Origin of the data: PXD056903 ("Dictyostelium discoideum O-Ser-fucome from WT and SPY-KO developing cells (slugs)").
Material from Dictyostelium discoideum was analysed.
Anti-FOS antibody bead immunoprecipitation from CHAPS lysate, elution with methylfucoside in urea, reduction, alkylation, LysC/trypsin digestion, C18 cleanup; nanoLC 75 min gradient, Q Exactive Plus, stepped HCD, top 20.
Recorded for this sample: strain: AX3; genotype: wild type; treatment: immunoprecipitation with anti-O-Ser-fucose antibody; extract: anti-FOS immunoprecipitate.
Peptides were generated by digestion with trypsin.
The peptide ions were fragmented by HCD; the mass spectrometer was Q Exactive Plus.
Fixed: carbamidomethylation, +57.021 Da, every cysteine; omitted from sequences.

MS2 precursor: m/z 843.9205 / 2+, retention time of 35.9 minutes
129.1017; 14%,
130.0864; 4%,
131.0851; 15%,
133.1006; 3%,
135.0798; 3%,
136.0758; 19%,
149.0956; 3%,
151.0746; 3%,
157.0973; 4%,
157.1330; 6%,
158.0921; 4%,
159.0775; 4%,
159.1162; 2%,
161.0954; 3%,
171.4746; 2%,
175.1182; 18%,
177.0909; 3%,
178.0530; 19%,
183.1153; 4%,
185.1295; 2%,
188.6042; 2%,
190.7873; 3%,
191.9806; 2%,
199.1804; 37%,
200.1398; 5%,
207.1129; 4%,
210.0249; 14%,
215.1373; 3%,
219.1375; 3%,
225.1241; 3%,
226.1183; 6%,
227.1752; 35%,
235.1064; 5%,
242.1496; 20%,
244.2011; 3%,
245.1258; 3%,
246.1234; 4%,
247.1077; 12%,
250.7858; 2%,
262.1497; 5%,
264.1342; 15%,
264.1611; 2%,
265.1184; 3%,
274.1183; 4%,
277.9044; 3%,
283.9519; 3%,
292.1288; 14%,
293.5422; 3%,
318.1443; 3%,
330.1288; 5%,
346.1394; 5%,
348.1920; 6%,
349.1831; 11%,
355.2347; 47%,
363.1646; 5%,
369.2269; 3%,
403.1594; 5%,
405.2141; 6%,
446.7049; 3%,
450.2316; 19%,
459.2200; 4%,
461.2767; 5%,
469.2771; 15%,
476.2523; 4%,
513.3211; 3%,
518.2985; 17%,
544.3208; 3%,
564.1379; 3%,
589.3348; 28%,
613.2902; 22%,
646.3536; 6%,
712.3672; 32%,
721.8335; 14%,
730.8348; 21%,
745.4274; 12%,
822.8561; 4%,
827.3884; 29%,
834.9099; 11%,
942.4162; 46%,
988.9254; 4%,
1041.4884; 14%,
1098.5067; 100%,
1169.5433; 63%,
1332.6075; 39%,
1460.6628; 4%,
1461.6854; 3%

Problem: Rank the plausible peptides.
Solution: LLQYAGVDDVYTSSR
Assignment confidence: 99%

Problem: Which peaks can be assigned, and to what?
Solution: 129.1017 GV-CO internal, 136.0758 Imm-Y, 157.0973 GV internal, 158.0921 y1-NH3, 175.1182 y1, 199.1804 a2, 207.1129 YA-CO internal, 227.1752 b2, 235.1064 YA internal, 242.1496 LQ internal, 245.1258 y2-NH3, 247.1077 YT-H2O internal, 262.1497 y2, 264.1342 QY-CO internal, 265.1184 YT internal, 292.1288 QY internal, 330.1288 VDD internal, 349.1831 y3, 355.2347 b3, 363.1646 QYA internal, 405.2141 LQY internal, 450.2316 y4, 476.2523 LQYA internal, 518.2985 b4, 589.3348 b5, 613.2902 y5, 646.3536 b6, 712.3672 y6, 721.8335 y13-H2O++, 730.8348 y13++, 745.4274 b7, 827.3884 y7, 834.9099 prec-H2O++, 942.4162 y8, 1041.4884 y9, 1098.5067 y10, 1169.5433 y11, 1332.6075 y12, 1460.6628 y13

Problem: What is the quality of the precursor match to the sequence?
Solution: Theory gives m/z 843.9203; the error is then +0.2 ppm.

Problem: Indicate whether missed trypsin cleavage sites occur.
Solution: Missed cleavages: none.

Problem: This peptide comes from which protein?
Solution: Small ribosomal subunit protein uS5 (rps2, P27685), residues 200 to 214.

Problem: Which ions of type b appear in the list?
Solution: b2, b3, b4, b5, b6 and b7.